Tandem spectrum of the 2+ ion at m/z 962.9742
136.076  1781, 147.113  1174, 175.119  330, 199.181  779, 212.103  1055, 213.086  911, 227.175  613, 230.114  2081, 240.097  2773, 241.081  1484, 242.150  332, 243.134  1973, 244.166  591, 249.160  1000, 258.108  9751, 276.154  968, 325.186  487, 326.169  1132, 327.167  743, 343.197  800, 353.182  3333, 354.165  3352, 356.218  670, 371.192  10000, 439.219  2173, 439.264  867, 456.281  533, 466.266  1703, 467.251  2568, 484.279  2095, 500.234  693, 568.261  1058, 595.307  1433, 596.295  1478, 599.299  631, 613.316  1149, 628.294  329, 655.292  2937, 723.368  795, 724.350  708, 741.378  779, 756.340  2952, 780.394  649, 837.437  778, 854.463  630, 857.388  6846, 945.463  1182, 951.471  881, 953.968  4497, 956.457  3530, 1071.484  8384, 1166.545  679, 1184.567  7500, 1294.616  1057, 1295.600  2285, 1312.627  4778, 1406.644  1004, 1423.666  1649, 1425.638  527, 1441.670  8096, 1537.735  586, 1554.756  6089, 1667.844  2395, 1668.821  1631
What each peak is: y1 +K (147.11) | y2 +E (276.15) | y3 +Y (439.22) | y4 +E (568.26) | y5 +S (655.29) | y6 +T (756.34) | y7 +T (857.39) | y8 +V (956.46) | y9 +D (1071.48) | y10 +L (1184.57) | y11 +Q (1312.63) | y12 +E (1441.67) | y13 +I (1554.76) | y14 +I (1667.84) | b2 +QE (258.11) | b3 +I (371.19) | b4 +I (484.28) | b5 +E (613.32) | b6 +Q (741.38) | b7 +L (854.46) | y11-18 (1294.62) | y11-17 (1295.60) | y12-18 (1423.67) | y13-17 (1537.74) | b2-18 (240.10) | b2-17 (241.08) | b3-18 (353.18) | b3-17 (354.17) | b4-18 (466.27) | b4-17 (467.25) | b5-18 (595.31) | b5-17 (596.30) | b6-18 (723.37) | b6-17 (724.35) | b7-17 (837.44) | b8-18 (951.47) | a2 (230.11) | a3 (343.20) | a4 (456.28) | p-18(2+) (953.97) | II-28 internal (199.18) | II internal (227.18) | QL internal (242.15) | EI internal (243.13) | EII internal (356.22) | immonium Y (136.08)
Proposed peptide: QEIIEQLDVTTSEYEK
Estimated probability: 0.99
Modified residues: none | Calculated mass: 1923.9313 Da | Explained intensity: 90% | Protein match: 60 kDa heat shock protein, mitochondrial (HSPD1, P10809) | Position in protein: 372-387 | Precursor neutral mass: 1923.934 Da

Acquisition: The sample originates from Homo sapiens. Sample conditions: run type: fraction series; strain: Hep3B; material: cells; health: hepatocellular carcinoma; method: Q Exactive, data-dependent LC-MS/MS; fraction: fraction 20. Fragmented using HCD.